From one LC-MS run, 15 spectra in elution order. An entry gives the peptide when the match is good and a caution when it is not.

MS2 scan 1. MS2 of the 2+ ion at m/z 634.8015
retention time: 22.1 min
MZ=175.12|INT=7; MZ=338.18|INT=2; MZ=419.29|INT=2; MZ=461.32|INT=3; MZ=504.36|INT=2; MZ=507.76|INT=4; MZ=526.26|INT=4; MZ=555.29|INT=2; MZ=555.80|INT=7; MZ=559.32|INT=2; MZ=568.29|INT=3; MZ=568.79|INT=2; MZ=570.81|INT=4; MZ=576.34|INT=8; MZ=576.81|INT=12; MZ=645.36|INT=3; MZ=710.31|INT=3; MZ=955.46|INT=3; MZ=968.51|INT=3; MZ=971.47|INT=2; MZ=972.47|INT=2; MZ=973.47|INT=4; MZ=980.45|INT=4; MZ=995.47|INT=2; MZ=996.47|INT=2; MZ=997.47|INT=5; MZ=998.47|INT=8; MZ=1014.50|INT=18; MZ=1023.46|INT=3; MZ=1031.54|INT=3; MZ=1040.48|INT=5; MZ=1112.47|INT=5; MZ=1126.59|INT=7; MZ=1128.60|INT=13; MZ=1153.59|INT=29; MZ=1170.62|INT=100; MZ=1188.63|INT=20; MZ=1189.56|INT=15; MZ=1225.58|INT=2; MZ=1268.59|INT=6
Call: (tmtpro)-RDS(ph)TSYR
Est. probability: 0.85
Runners-up: -
Calculated monoisotopic mass: 1267.5883 Da | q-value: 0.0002
Fragment ions: {"y1": 175.12, "y2": 338.18, "b1": 461.32, "y4": 526.26, "b2-NH3": 559.32, "b2": 576.34, "b3-H3PO4": 645.36, "y6-H3PO4": 710.31, "p": 1268.59}

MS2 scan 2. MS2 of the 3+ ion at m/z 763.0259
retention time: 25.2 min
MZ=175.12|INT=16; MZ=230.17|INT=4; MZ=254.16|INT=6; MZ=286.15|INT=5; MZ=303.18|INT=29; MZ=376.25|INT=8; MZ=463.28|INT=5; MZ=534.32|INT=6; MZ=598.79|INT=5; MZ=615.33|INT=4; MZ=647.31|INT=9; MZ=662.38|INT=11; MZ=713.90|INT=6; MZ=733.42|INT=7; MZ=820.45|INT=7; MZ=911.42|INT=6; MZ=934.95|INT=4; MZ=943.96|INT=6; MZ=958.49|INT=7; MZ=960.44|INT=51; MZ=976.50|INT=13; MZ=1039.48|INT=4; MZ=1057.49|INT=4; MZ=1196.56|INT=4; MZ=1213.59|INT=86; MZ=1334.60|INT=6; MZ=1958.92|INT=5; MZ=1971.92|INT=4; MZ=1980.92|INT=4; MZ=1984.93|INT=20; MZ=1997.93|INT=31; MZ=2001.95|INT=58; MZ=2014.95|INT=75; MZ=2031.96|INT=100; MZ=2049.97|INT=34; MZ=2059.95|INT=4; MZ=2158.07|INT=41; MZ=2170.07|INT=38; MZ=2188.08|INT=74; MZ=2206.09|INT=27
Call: (tmtpro)-ASAQASSS(ph)PRPSEQSEQR
Est. probability: 0.95
Runners-up: (tmtpro)-ASAQASS(ph)SPRPSEQSEQR [0.05]
Calculated monoisotopic mass: 2286.0562 Da
Fragment ions, assuming the first: {"y1": 175.12, "PR internal": 254.16, "y2-NH3": 286.15, "y2": 303.18, "b1": 376.25, "b2": 463.28, "b3": 534.32, "y10-NH3^2+": 598.79, "b10-H3PO4^2+": 615.33, "y5": 647.31, "b4": 662.38, "b5": 733.42, "b6": 820.45, "b16-H3PO4^2+": 943.96, "y8": 960.44, "b8-H3PO4": 976.50, "y10-NH3": 1196.56, "y10": 1213.59}

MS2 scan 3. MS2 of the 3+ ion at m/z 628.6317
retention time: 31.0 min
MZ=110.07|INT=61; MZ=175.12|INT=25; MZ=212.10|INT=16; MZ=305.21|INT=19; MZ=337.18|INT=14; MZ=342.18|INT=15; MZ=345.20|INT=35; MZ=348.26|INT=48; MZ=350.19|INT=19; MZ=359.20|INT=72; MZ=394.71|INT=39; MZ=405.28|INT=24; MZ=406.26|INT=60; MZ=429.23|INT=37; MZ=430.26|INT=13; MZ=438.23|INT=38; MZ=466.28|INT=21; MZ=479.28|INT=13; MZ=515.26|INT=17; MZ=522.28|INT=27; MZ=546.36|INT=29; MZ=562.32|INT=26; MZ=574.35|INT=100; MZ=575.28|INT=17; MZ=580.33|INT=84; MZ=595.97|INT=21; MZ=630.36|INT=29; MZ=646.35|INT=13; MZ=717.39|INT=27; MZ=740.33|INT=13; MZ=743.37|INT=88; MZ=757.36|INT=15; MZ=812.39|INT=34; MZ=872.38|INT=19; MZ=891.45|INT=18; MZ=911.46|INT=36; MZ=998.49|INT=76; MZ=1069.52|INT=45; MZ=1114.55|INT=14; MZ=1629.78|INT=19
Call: (tmtpro)-SSTHASVS(ph)PASEPSR
Est. probability: 0.99
Runners-up: -
Calculated monoisotopic mass: 1882.8747 Da | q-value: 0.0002
Fragment ions: {"imm. H": 110.07, "y1": 175.12, "intact tag": 305.21, "y3-NH3": 342.18, "b4-H2O^2+": 350.19, "b5^2+": 394.71, "b6-H2O^2+": 429.23, "b6^2+": 438.23, "b2": 479.28, "b8-H3PO4^2+": 522.28, "b3-H2O": 562.32, "y5": 575.28, "b3": 580.33, "p-H3PO4^3+": 595.97, "b4": 717.39, "y7": 743.37, "y8-H3PO4": 812.39, "y9-H3PO4": 911.46, "y10-H3PO4": 998.49, "y11-H3PO4": 1069.52}

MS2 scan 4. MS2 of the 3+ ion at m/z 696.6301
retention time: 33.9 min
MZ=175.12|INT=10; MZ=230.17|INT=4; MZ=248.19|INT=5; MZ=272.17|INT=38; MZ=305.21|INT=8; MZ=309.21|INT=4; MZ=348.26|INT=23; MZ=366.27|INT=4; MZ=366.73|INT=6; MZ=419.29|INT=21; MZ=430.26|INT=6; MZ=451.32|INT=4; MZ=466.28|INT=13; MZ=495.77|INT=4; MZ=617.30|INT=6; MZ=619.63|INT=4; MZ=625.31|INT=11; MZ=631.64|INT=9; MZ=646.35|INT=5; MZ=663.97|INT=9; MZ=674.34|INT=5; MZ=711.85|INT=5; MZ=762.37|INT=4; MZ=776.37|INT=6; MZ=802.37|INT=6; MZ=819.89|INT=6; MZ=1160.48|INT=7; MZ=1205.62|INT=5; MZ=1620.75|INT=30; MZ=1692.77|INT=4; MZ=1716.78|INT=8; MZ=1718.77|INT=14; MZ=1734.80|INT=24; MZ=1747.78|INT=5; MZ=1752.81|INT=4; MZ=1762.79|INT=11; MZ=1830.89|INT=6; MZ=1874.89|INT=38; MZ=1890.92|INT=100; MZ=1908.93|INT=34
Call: (tmtpro)-RRDEEFSS(ph)EES(ph)PR
Est. probability: 0.50
Runners-up: (tmtpro)-RRDEEFS(ph)SEES(ph)PR [0.45]
Fragment ions, assuming the first: {"y1": 175.12, "y2": 272.17, "intact tag": 305.21, "b2^2+": 309.21, "b3^2+": 366.73, "b5^2+": 495.77, "p-H3PO4^3+": 663.97, "b9-H3PO4^2+": 711.85, "b10-H3PO4^2+": 776.37}

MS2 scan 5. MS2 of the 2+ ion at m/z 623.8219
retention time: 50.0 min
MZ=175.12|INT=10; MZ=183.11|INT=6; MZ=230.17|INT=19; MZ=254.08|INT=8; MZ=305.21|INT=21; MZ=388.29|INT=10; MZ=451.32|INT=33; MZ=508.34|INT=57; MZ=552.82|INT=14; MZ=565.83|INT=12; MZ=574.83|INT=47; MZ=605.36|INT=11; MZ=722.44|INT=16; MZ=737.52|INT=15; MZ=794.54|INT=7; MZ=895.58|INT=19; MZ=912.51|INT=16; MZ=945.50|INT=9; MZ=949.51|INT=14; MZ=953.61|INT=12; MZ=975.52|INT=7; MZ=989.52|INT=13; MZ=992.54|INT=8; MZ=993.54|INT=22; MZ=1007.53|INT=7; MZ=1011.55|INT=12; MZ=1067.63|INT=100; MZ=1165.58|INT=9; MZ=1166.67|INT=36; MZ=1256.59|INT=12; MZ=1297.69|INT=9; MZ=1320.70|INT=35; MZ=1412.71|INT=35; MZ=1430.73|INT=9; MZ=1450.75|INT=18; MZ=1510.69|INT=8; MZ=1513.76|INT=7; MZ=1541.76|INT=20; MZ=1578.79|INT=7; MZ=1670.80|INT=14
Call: (tmtpro)-T(ph)SVAETVR
Est. probability: 0.30
Runners-up: (tmtpro)-TS(ph)VAETVR [0.25]
Fragment ions, assuming the first: {"y1": 175.12, "intact tag": 305.21, "p-H3PO4^2+": 574.83}

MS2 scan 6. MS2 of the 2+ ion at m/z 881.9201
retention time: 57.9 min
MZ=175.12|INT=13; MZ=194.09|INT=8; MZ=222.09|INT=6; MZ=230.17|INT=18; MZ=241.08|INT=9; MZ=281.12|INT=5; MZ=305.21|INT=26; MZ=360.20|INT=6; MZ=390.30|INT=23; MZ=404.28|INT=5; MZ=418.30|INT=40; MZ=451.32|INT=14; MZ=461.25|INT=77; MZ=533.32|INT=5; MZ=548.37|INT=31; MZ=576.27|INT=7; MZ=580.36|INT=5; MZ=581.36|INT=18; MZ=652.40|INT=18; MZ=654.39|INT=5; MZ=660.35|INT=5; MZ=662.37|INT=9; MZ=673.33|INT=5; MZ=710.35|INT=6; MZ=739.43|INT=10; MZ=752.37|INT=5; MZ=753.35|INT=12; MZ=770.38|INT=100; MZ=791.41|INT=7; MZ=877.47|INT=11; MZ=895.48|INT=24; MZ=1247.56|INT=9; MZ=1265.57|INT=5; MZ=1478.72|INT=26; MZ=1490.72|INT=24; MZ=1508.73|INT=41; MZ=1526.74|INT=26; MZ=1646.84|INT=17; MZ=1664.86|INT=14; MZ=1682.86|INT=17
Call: (tmtpro)-IYASSS(ph)PPDTGQR
Est. probability: 0.85
Runners-up: (tmtpro)-IYASS(ph)SPPDTGQR [0.10]
Calculated monoisotopic mass: 1761.8259 Da
Fragment ions, assuming the first: {"y1": 175.12, "intact tag": 305.21, "y3": 360.20, "a1": 390.30, "b1": 418.30, "y4": 461.25, "y5": 576.27, "b2": 581.36, "b3": 652.40, "y6": 673.33, "b4": 739.43, "y7-H2O": 752.37, "y7-NH3": 753.35, "y7": 770.38, "b6-H3PO4": 895.48, "y12-H3PO4": 1247.56}

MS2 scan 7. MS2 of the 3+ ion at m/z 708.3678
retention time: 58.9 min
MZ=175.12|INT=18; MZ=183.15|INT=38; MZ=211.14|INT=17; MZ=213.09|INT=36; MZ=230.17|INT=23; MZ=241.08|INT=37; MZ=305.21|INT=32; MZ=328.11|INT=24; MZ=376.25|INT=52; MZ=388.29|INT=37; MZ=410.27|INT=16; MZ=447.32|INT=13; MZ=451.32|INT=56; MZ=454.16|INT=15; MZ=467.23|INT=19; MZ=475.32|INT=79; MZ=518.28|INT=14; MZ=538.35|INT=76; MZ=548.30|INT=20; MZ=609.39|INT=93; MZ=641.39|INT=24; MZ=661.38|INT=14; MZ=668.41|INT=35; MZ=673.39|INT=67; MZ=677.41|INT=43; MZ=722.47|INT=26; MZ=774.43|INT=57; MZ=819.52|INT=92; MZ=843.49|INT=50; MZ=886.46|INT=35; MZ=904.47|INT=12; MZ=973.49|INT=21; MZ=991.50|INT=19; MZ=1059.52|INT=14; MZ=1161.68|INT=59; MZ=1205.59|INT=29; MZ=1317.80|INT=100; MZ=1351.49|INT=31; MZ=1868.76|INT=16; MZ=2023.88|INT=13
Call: (ac)-S(ph)ESGSK(tmtpro)SSQPLASK(tmtpro)
Est. probability: 0.50
Runners-up: (ac)-SES(ph)GSK(tmtpro)SSQPLASK(tmtpro) [0.25]; (ac)-SESGS(ph)K(tmtpro)SSQPLASK(tmtpro) [0.10]; (ac)-SESGSK(tmtpro)S(ph)SQPLASK(tmtpro) [0.10]
Fragment ions, assuming the first: {"b2-H3PO4": 241.08, "intact tag": 305.21, "b3-H3PO4": 328.11, "y5^2+": 410.27, "y1": 451.32, "y2": 538.35, "y3": 609.39, "y4": 722.47, "y5": 819.52, "b6-H3PO4": 904.47, "b7-H3PO4": 991.50}

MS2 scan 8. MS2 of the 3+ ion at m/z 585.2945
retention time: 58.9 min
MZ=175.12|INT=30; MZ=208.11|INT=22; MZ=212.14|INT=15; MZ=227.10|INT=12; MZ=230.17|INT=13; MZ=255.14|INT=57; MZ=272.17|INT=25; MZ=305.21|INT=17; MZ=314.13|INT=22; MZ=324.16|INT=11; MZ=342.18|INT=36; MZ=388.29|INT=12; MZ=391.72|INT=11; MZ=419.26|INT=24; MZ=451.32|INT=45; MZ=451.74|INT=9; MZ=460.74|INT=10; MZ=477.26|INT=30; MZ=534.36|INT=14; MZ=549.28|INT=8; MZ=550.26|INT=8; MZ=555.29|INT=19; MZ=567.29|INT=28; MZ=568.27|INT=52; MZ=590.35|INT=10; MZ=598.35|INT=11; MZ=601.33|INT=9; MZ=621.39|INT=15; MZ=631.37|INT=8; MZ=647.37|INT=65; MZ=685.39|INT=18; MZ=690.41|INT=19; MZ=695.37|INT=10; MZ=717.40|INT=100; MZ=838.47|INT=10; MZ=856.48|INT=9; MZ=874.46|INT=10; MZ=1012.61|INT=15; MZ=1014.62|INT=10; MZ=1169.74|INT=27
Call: (tmtpro)-GDLGASS(ph)PSM(ox)K(tmtpro)
Est. probability: 0.50
Runners-up: (tmtpro)-GDLGAS(ph)SPSM(ox)K(tmtpro) [0.50]
Fragment ions, assuming the first: {"intact tag": 305.21, "y4^2+": 391.72, "y1": 451.32, "b2": 477.26, "y2-CH4SO": 534.36, "b3": 590.35, "y2": 598.35, "y3-CH4SO": 621.39, "b4": 647.37, "y3": 685.39, "b7-H3PO4": 874.46}

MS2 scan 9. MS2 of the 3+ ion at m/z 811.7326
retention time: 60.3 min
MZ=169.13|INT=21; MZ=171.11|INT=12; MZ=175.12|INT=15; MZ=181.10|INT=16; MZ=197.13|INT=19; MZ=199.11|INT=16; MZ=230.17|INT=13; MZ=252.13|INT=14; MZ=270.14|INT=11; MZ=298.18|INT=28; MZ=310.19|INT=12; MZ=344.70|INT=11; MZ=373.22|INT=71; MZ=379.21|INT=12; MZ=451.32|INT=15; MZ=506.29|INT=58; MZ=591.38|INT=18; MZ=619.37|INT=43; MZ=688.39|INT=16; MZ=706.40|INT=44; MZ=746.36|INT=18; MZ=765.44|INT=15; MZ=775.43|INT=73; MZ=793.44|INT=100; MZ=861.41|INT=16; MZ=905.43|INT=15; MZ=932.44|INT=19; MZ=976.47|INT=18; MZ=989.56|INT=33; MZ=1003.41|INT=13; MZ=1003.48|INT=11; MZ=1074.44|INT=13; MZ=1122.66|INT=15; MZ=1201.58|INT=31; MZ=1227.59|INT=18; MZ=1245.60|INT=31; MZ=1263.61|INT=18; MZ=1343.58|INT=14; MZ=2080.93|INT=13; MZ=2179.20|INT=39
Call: (tmtpro)-SNISSPVTPTAASSSSTT(ph)PTR
Est. probability: 0.45
Runners-up: (tmtpro)-SNISSPVTPTAASSS(ph)STTPTR [0.20]; (tmtpro)-SNISSPVTPTAASSSS(ph)TTPTR [0.15]; (tmtpro)-SNISSPVTPTAASSSST(ph)TPTR [0.10]
Fragment ions, assuming the first: {"PV-CO internal": 169.13, "TP-CO internal": 171.11, "y1": 175.12, "TP-H2O internal": 181.10, "PV internal": 197.13, "TP internal": 199.11, "PTA-H2O internal": 252.13, "PTA internal": 270.14, "PVT internal": 298.18, "y3": 373.22, "b2": 506.29, "a3": 591.38, "b3": 619.37, "b4-H2O": 688.39, "b4": 706.40, "a5": 765.44, "b5-H2O": 775.43, "b5": 793.44, "y9-H3PO4": 905.43, "y10-H3PO4": 976.47, "b7": 989.56, "y9": 1003.41, "y10": 1074.44, "y13-H3PO4": 1245.60, "y13": 1343.58}

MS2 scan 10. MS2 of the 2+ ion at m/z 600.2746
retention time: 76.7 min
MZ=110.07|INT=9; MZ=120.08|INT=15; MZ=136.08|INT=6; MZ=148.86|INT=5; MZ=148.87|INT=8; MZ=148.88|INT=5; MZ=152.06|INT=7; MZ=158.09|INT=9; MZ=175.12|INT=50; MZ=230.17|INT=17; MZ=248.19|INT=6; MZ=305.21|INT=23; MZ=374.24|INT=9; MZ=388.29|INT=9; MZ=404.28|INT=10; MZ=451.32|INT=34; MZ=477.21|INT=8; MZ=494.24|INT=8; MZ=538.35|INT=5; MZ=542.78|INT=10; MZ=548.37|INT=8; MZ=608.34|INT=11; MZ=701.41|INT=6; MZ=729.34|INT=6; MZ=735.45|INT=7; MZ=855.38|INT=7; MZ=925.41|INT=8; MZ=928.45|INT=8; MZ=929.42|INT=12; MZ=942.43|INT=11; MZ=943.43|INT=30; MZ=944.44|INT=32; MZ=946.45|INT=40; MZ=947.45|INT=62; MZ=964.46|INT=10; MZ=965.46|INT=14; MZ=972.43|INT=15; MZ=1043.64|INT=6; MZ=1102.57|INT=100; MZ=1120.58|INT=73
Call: (tmtpro)-S(ph)SFFGDR
Est. probability: 0.75
Runners-up: (tmtpro)-SS(ph)FFGDR [0.10]
Fragment ions, assuming the first: {"imm. F": 120.08, "y1-NH3": 158.09, "y1": 175.12, "intact tag": 305.21, "y4-NH3": 477.21, "y4": 494.24, "b3-H3PO4": 608.34}

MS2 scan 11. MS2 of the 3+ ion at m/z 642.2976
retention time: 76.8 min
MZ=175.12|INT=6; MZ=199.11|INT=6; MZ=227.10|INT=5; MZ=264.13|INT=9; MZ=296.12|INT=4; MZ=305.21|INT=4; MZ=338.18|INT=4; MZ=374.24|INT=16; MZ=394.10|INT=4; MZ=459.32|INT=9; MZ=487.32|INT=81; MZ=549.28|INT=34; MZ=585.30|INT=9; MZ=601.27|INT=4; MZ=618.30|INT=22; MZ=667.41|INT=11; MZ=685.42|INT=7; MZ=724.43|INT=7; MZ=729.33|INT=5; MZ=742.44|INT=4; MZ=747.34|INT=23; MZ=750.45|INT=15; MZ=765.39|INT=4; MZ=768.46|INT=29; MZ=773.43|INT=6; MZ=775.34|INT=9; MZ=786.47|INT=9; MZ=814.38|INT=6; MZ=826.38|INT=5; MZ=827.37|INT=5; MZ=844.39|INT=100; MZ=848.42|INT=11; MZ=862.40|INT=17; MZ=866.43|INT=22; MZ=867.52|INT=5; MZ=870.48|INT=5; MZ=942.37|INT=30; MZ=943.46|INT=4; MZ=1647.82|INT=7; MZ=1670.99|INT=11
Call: (tmtpro)-S(ph)LPTTVPES(ph)PNYR
Est. probability: 0.99
Runners-up: -
Calculated monoisotopic mass: 1923.8705 Da
Fragment ions: {"y1": 175.12, "PT internal": 199.11, "PE internal": 227.10, "intact tag": 305.21, "y2": 338.18, "PES(ph) internal": 394.10, "b2-H3PO4": 487.32, "y4": 549.28, "b2": 585.30, "y5-H3PO4": 618.30, "b4-H3PO4": 685.42, "y6-H3PO4": 747.34, "b4-H2O": 765.39, "b5-H3PO4": 786.47, "y7-H3PO4": 844.39, "b5-H2O": 866.43, "y7": 942.37, "y8-H3PO4": 943.46}

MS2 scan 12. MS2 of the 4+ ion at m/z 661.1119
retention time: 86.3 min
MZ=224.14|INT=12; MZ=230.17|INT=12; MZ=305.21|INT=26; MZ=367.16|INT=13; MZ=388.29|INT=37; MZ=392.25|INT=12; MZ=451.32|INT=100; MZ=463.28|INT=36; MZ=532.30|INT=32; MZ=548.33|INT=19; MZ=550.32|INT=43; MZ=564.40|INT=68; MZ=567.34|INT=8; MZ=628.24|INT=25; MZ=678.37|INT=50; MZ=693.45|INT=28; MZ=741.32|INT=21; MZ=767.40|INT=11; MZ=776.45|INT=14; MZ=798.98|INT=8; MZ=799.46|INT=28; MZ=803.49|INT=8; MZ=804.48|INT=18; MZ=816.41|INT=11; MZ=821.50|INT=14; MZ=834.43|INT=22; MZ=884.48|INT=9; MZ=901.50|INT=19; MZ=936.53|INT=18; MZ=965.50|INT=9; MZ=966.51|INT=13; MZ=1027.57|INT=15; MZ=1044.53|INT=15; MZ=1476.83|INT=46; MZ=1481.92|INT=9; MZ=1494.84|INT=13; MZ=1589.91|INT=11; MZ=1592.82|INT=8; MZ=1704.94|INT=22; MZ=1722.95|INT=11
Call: (tmtpro)-SASQS(ph)SLDK(tmtpro)LDQELK(tmtpro)
Est. probability: 0.50
Runners-up: (tmtpro)-SASQSS(ph)LDK(tmtpro)LDQELK(tmtpro) [0.50]
Fragment ions, assuming the first: {"intact tag": 305.21, "b1": 392.25, "y1": 451.32, "b2": 463.28, "b3-H2O": 532.30, "DK(tmtpro) internal": 548.33, "b3": 550.32, "y2": 564.40, "b4": 678.37, "y3": 693.45, "DK(tmtpro)LD internal": 776.45, "y8^2+": 798.98, "y4-H2O": 803.49, "y4-NH3": 804.48, "y4": 821.50, "b6-H3PO4": 834.43, "y5": 936.53, "y7": 1481.92, "b9-H3PO4": 1494.84, "b9": 1592.82, "b11-H3PO4": 1722.95}

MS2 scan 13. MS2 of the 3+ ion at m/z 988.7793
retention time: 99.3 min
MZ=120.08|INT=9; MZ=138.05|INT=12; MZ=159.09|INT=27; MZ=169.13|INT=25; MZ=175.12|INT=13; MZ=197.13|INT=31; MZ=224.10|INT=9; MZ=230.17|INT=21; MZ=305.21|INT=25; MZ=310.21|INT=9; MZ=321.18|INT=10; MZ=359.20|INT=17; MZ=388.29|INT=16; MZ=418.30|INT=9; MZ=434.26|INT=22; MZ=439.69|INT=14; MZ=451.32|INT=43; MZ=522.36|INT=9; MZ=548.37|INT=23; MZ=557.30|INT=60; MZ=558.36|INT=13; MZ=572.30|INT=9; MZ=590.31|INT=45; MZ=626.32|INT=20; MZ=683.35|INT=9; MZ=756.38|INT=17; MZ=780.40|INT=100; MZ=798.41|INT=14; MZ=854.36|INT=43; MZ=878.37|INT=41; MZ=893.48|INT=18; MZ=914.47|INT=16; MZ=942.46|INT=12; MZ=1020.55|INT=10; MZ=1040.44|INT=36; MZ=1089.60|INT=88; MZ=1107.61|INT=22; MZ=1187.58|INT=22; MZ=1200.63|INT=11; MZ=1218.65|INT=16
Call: (tmtpro)-ESS(ph)PSWSTDSSLEPVLPGS(ph)PTPSR
Est. probability: 0.70
Runners-up: (tmtpro)-ES(ph)SPSWSTDSSLEPVLPGS(ph)PTPSR [0.15]
Fragment ions, assuming the first: {"imm. W": 159.09, "PV-CO internal": 169.13, "y1": 175.12, "PV internal": 197.13, "intact tag": 305.21, "PVL internal": 310.21, "y3": 359.20, "b1": 434.26, "y8^2+": 439.69, "y5": 557.30, "b3-H3PO4": 590.31, "y6-H3PO4": 626.32, "y7-H3PO4": 683.35, "y8-H3PO4": 780.40, "b5-H2O": 854.36, "y8": 878.37, "y9-H3PO4": 893.48, "b6-H2O": 1040.44, "y11-H3PO4": 1089.60, "y11": 1187.58, "y12-H3PO4": 1218.65}

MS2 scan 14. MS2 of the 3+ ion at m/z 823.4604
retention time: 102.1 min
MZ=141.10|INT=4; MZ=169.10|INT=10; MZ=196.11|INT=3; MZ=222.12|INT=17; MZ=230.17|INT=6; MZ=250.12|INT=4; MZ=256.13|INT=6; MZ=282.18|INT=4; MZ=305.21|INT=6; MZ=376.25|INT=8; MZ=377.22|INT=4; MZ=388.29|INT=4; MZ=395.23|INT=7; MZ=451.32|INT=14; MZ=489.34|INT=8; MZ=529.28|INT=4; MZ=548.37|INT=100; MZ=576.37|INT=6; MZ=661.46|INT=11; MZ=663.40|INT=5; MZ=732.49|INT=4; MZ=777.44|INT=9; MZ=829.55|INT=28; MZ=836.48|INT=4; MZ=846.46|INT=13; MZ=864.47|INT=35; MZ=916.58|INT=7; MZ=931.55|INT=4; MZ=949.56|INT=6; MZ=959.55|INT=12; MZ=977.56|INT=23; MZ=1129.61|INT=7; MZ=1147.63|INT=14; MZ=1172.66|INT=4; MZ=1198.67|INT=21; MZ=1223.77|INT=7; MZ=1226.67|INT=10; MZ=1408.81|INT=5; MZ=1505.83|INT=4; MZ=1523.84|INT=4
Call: (tmtpro)-ALSSGGSITS(ph)PPLSPALPK(tmtpro)
Est. probability: 0.95
Runners-up: -
Calculated monoisotopic mass: 2467.3584 Da | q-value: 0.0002
Fragment ions: {"PA-CO internal": 141.10, "PA internal": 169.10, "SPA internal": 256.13, "PAL internal": 282.18, "intact tag": 305.21, "b1": 376.25, "PPLS internal": 395.23, "y1": 451.32, "b2": 489.34, "y2": 548.37, "b3": 576.37, "y3": 661.46, "b4": 663.40, "y4": 732.49, "b6": 777.44, "y5": 829.55, "a7": 836.48, "y13^2+": 846.46, "b7": 864.47, "y6": 916.58, "a8": 949.56, "b8-H2O": 959.55, "b8": 977.56, "b10-H3PO4": 1147.63, "y9": 1223.77}

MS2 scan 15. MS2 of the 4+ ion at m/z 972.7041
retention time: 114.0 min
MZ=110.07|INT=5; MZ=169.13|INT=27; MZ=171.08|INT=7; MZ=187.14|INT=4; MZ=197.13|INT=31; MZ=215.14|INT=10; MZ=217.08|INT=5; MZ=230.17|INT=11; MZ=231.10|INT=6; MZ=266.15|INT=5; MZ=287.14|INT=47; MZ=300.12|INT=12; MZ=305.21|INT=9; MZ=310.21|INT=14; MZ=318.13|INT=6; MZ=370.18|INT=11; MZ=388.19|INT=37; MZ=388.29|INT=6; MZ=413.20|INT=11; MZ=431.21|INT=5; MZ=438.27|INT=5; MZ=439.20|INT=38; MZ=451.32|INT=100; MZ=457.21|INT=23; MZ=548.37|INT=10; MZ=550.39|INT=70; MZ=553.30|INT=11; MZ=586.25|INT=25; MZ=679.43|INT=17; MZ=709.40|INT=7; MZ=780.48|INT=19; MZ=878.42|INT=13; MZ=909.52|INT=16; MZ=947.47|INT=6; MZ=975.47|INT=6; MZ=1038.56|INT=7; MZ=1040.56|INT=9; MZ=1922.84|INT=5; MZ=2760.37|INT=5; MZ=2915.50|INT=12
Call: (ac)-MITSELPVLQDS(ph)TNETTAHSDAGSELEETEVK(tmtpro)
Est. probability: 0.15
Runners-up: (ac)-MITS(ph)ELPVLQDSTNETTAHSDAGSELEETEVK(tmtpro) [0.15]; (ac)-MITSELPVLQDSTNETTAHSDAGS(ph)ELEETEVK(tmtpro) [0.15]; (ac)-MITSELPVLQDSTNETTAHS(ph)DAGSELEETEVK(tmtpro) [0.15]
Fragment ions, assuming the first: {"imm. H": 110.07, "PV-CO internal": 169.13, "IT-CO internal": 187.14, "PV internal": 197.13, "IT internal": 215.14, "SE internal": 217.08, "ET internal": 231.10, "b2": 287.14, "TSE-H2O internal": 300.12, "intact tag": 305.21, "LPV internal": 310.21, "TSE internal": 318.13, "b3-H2O": 370.18, "b3": 388.19, "ITSE internal": 431.21, "PVLQ internal": 438.27, "y1": 451.32, "b4-H2O": 457.21, "y2": 550.39, "PVLQD internal": 553.30, "b5-H2O": 586.25, "y3": 679.43, "y4": 780.48, "y5": 909.52, "y6": 1038.56}

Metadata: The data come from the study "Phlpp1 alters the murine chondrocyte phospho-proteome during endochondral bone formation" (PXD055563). Taxonomy: Mus musculus. The sample: material: chondrocytes; extract: phosphopeptide enriched (Fe-NTA); fraction: 08. Digestion was done with trypsin. Acquisition was done on Orbitrap Fusion Lumos.